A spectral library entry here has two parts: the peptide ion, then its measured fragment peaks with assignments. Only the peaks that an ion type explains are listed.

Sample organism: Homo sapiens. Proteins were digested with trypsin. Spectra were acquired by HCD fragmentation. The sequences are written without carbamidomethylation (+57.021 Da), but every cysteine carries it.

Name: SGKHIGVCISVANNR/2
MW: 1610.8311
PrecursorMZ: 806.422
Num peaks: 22
110.07 46 imm(H)
112.09 4 imm(R-NH3)
175.12 23 y1
186.12 7 int. GK
223.16 29 int. HI-CO
251.15 20 int. HI
392.20 57 b4-H2O
410.22 6 b4
474.24 9 y4
495.30 9 a5
523.30 20 b5
660.34 16 y6
670.35 11 y12++
679.39 4 b7
773.42 8 y7
797.90 3 precursor-NH3++
933.46 31 y8
1032.53 13 y9
1072.51 8 y10-NH3
1089.55 100 y10
1202.63 39 y11
1339.67 4 y12
Confidence: near certain, 99%